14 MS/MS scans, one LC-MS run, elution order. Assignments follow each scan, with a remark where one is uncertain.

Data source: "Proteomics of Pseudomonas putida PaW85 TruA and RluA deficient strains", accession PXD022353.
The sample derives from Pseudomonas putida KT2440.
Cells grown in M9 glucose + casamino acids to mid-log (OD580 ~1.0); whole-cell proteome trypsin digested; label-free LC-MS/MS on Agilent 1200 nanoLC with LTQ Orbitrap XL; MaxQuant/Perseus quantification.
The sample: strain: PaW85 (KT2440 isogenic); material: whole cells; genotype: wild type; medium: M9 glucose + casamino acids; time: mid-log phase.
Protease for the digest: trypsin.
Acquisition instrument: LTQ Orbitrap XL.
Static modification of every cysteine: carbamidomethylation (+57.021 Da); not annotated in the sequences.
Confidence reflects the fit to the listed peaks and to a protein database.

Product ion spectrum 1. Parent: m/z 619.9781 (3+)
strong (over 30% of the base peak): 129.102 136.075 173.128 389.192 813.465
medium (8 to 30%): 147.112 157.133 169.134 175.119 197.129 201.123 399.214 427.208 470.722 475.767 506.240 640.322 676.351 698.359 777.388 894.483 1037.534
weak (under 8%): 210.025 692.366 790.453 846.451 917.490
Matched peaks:
136.075: Imm-Y
175.119: y1
389.192: b6(2+)
470.722: b7(2+)
506.240: b8(2+)
640.322: b5
676.351: y6
777.388: b6
846.451: y8
917.490: y9
Match: RWPAEHYAAVADAMIR selected as M+1 [highly likely, 90%]
Bonds covered: 6 of 15 | Source protein: lipopolysaccharide heptosyltransferase II (waaF, Q88QZ3) | Observed mass: 1856.912 Da (M+1 peak)

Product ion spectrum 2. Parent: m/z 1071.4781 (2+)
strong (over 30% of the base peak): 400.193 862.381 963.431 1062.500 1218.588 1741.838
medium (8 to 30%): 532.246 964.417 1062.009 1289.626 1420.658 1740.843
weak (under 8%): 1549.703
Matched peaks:
862.381: y8
963.431: y9
1062.500: y10
1218.588: y12
1289.626: y13
1420.658: y14
1549.703: y15
Match: MIESMEMAGVVTPMNSNGSR selected as M+1 [more likely than not, 80%]; M(+15.99)IEAMEMAGVVTPMNSNGSR selected as M+1 [less likely, 5%]
Observed mass: 2140.942 Da (M+1 peak)

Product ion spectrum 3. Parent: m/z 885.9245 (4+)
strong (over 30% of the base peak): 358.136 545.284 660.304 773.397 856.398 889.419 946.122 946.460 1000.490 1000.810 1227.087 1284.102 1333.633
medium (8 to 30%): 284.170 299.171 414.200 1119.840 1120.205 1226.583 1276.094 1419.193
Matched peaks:
284.170: y2
299.171: b3
358.136: internal NDQ
414.200: b4
545.284: y4
660.304: y5
773.397: y6
856.398: y22(3+)
889.419: y23(3+)
946.122: y25(3+)
946.460: y25(3+) iso1
1000.490: y26(3+)
1226.583: y21(2+)
1227.087: y21(2+) iso1
1284.102: y22(2+)
1333.633: y23(2+)
Match: AINDQYGIVN(+0.98)GHVETVHSFTNDQNLIDNFHK [less likely, 35%]; ALNDQYGIVN(+0.98)GHVETVHSFTNDQNLIDNFHK [less likely, 35%]
Observed mass: 3539.669 Da

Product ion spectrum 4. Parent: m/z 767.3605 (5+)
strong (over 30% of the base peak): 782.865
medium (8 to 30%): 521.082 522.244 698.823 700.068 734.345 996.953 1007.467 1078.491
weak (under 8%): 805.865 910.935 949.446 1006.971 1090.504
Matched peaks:
522.244: y12(3+)
698.823: y10(2+)
734.345: y11(2+)
782.865: y12(2+)
805.865: b15(2+)
910.935: b17(2+)
949.446: y15(2+)
996.953: b19(2+)
1006.971: y16(2+)
1007.467: y16(2+) iso1
1078.491: b20(2+)
Match: GVRPDMVTDQTSAHDPLN(+0.98)GYLPAGWTWEQYRDR [highly likely, 85%]
Bonds covered: 8 of 32 | Source protein: Urocanate hydratase (hutU, Q88CZ6) | Observed mass: 3831.766 Da

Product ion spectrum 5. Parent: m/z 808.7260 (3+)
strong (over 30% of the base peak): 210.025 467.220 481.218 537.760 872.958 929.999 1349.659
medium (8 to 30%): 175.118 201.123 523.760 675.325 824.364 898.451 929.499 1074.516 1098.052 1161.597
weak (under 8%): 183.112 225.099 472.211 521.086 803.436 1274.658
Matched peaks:
183.112: internal LS-H2O
201.123: internal LS
225.099: b2
472.211: b8-H2O(2+)
481.218: b8(2+)
537.760: b9(2+)
675.325: y12(2+)
824.364: b7
1074.516: b9
1349.659: y12
Match: HSDSFHLHLPADIENFSELSK selected as M+1 [about even, 60%]
Observed mass: 2423.156 Da (M+1 peak)

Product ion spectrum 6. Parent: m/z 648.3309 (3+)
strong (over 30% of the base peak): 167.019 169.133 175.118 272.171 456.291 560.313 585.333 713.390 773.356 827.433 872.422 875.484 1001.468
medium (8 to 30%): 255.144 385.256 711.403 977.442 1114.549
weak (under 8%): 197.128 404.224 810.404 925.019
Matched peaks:
175.118: y1
255.144: y2-NH3
272.171: y2
385.256: y3
456.291: y4
585.333: y5
713.390: y6
773.356: b6
810.404: y7-NH3
827.433: y7
872.422: b7
1001.468: b8
1114.549: b9
Match: DSDRWLVELNQEAIPR selected as M+2 [almost certain, 99%]
Bonds covered: 10 of 15 | Source protein: RNA polymerase sigma-54 factor (rpoN, P0A171) | Observed mass: 1941.971 Da (M+2 peak)

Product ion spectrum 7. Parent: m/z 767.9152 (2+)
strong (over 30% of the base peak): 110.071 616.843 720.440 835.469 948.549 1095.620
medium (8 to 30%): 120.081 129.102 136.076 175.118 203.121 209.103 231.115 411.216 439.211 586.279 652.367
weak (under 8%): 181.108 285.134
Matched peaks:
110.071: Imm-H
120.081: Imm-F
136.076: Imm-Y
175.118: y1
181.108: internal AH-CO
203.121: a2
209.103: internal AH
231.115: b2
285.134: internal HF
411.216: a4
439.211: b4
586.279: b5
616.843: y10(2+)
652.367: y11(2+)
720.440: y6
835.469: y7
948.549: y8
1095.620: y9
Match: VMAHFLDGLVIYR selected as M+1 [almost certain, 99%]
Bonds covered: 7 of 12 | Source protein: DUF1456 family protein (PP_1190, Q88NL7) | Observed mass: 1533.816 Da (M+1 peak)

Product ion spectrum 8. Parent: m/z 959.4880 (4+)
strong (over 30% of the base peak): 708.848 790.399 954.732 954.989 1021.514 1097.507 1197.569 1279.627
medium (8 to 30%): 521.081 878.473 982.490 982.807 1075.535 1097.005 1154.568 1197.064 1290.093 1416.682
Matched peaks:
708.848: y14(2+)
790.399: y8
878.473: b17(2+)
954.732: prec-NH3(4+)
954.989: b19-H2O(2+)
1021.514: b20(2+)
1075.535: y11
1097.005: y21(2+)
1097.507: y21(2+) iso1
1197.064: y23(2+)
1197.569: y23(2+) iso1
1279.627: y13
1416.682: y14
Match: AATEALKRFPAVNASIDGNDIVYHGFADVGVAVSSDR selected as M+2 [about even, 60%]
Observed mass: 3833.923 Da (M+2 peak)

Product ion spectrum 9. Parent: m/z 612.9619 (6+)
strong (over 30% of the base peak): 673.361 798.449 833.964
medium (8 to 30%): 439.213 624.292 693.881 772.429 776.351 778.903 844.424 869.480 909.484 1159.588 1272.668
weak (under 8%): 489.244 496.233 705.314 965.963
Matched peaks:
439.213: b4
496.233: b5
624.292: b6
778.903: y15(2+)
844.424: y16(2+)
965.963: y18(2+)
Match: HGMLGQQSETDQAATAINEMSATVHHIAQHAGATR selected as M+3 [about even, 55%]
Observed mass: 3671.728 Da (M+3 peak)

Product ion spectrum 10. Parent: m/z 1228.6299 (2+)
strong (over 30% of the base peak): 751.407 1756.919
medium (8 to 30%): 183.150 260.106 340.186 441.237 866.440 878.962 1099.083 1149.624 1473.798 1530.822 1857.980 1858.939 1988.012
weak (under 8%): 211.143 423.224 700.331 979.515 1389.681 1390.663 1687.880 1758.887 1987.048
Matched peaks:
183.150: internal PI-CO
211.143: internal PI
260.106: b2
340.186: internal PIE
441.237: internal PIET
700.331: b6
751.407: y7
866.440: y8
878.962: y17(2+)
979.515: y9
1099.083: y21(2+)
1149.624: y11
1473.798: y14
1530.822: y15
1756.919: y17
1857.980: y18
Match: VCPIETPEGPNIGLIN(+0.98)SLAAYAR [highly likely, 90%]
Bonds covered: 9 of 22 | Source protein: DNA-directed RNA polymerase subunit beta (rpoB, Q88QP2) | Observed mass: 2455.245 Da

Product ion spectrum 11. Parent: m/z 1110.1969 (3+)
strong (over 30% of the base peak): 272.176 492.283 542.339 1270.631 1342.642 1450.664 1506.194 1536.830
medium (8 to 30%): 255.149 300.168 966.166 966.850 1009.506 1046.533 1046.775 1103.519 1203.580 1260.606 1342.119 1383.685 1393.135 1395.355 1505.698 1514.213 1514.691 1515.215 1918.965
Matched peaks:
272.176: a2
300.168: b2
542.339: y5
1009.506: y19(2+)
1203.580: y22(2+)
1270.631: y12
1342.642: y24(2+)
1393.135: y25(2+)
1450.664: y26(2+)
1505.698: y27-H2O(2+)
1506.194: y27-NH3(2+)
1514.691: y27(2+)
1918.965: y18
Match: WLQDTYDCEVVTFTADLGQGEEVEPARAK selected as M+1 [about even, 45%]; WLQDTYNCEVVTFTADLGQGEEVEPARAK selected as M+2 [less likely, 25%]; WLQDTYN(+0.98)CEVVTFTADLGQGEEVEPARAK selected as M+1 [less likely, 15%]
Observed mass: 3327.569 Da (M+1 peak)

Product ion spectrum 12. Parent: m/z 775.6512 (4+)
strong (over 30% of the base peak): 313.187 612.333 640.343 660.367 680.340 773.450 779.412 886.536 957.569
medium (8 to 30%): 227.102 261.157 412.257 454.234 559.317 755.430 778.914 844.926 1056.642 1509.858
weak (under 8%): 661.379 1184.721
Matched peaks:
227.102: internal PE
261.157: y2
313.187: b3
412.257: b4
559.317: y5
612.333: b6
660.367: y6
755.430: y14(2+)
773.450: y7
886.536: y8
957.569: y9
1056.642: y10
1509.858: y14
Match: AQIVAEYQQAAGDTGSPEVQVALLTANINK [more likely than not, 70%]; AQIVTDFQQAAGDTGSPEVQVALLTANINK [less likely, 20%]
Observed mass: 3098.576 Da

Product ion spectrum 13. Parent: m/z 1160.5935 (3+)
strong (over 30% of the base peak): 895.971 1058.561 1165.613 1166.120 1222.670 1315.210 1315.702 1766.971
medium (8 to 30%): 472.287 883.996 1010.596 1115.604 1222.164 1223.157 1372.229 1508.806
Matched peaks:
472.287: y4
895.971: y16(2+)
1058.561: y19(2+)
1165.613: y21(2+)
1166.120: y21(2+) iso1
1222.164: y22(2+)
1222.670: y22(2+) iso1
1315.210: y23(2+)
1315.702: y23(2+) iso1
Match: SSSGM(+15.99)GNTLWLTLPLDPSRLEQPPADLDSPLR [less likely, 30%]; SSTGMGNTLWLTLPLDPSRLEQPPADLDSPLR selected as M+2 [less likely, 25%]
Observed mass: 3478.759 Da

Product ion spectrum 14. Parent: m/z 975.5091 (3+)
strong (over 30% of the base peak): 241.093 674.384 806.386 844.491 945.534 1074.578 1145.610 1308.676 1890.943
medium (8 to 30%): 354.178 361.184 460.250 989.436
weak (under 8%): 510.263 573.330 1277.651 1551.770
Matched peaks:
241.093: b3-H2O
354.178: b4-H2O
361.184: y3
460.250: y4
573.330: y5
674.384: y6
844.491: y8
945.534: y9
1074.578: y10
1145.610: y11
1308.676: y12
1551.770: y14
1890.943: y17
Match: NGSLFVTWKPELGWYAETGLTLVGER selected as M+1 [highly likely, 90%]
Bonds covered: 11 of 25 | Source protein: Outer membrane ferric siderophore receptor (PP_0267, Q88R67) | Observed mass: 2923.505 Da (M+1 peak)